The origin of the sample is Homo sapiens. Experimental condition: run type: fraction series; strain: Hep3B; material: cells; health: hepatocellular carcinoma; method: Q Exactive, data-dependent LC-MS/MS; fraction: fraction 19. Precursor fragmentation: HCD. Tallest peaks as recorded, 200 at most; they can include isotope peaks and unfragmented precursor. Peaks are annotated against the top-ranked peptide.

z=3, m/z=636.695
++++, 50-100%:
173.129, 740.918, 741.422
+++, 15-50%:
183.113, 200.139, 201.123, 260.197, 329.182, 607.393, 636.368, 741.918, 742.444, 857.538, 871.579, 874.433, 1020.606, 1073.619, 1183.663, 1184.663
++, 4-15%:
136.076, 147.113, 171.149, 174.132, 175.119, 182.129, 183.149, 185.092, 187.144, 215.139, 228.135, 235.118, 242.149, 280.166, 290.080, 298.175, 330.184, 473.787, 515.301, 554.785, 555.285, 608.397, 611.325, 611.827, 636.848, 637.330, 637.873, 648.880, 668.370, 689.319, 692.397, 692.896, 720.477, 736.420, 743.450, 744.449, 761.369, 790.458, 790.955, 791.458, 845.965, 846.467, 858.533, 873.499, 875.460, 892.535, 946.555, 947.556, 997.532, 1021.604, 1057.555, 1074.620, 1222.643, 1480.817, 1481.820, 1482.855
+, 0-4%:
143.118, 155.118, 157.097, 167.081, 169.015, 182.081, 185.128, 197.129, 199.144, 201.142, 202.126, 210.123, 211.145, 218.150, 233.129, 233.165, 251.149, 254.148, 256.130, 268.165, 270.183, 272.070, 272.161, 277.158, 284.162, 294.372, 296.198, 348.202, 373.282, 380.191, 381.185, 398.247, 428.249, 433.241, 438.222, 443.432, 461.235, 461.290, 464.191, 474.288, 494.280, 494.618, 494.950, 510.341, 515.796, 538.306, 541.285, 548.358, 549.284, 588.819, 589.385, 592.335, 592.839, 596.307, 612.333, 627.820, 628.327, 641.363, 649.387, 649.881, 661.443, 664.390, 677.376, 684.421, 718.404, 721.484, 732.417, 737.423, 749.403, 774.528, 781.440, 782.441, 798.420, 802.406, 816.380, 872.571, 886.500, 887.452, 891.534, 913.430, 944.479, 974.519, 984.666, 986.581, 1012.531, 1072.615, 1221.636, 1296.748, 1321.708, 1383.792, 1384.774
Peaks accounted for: y1 +K = 147.113; y2 +L = 260.197; y3 +L = 373.282; y3++ = 187.144; y4 +H = 510.341; y5 +P = 607.393; y6 +L = 720.477; y7 +H = 857.538; y8 +Y = 1020.606; y9 +Y = 1183.663; y9++ = 592.335; y10 +I = 1296.748; y10++ = 648.880; y11 +S = 1383.792; y11++ = 692.397; y12 +P = 1480.817; y12++ = 740.918; y13++ +V = 790.458; b2 +SL = 201.123; b3 +Q = 329.182; b4 +V = 428.249; y13-H2O++ = 781.440; y14-NH3++ = 845.965; b2-H2O = 183.113; a2 = 173.129; internal-PS-CO = 157.097; internal-PS-H2O = 167.081; internal-LP-CO = 183.149; internal-PS = 185.092; internal-VP = 197.129; internal-QV-CO = 200.139; internal-LP = 211.145; internal-QV = 228.135; internal-PH = 235.118; internal-LQ = 242.149; internal-HL = 251.149; internal-PSI-H2O = 280.166; internal-VPS = 284.162; internal-PSI = 298.175; internal-HLP = 348.202; internal-LPHL = 461.290; internal-YYH = 464.191; immonium Y = 136.076; a2 iso1 = 174.132; internal-QV-CO iso1 = 201.142; b2 iso1 = 202.126; b3 iso1 = 330.184; y5 iso1 = 608.397; y10++ iso1 = 649.387; y11++ iso1 = 692.896; y6 iso1 = 721.484; y12++ iso1 = 741.422; y12++ iso2 = 741.918; y13++ iso1 = 790.955; y13++ iso2 = 791.458; y14-NH3++ iso1 = 846.467; y8 iso1 = 1021.604; y9 iso1 = 1184.663; y12 iso1 = 1481.820
Interpretation: SLQVPSIYYHLPHLLK, high
Chemical formula: C92H142N22O22
Protein: Alpha-1,3-mannosyl-glycoprotein 4-beta-N-acetylglucosaminyltransferase A (MGAT4A, Q9UM21)
Organism: Homo sapiens
Precursor neutral mass: 1907.063 Da
Order taken from the database: S1-L2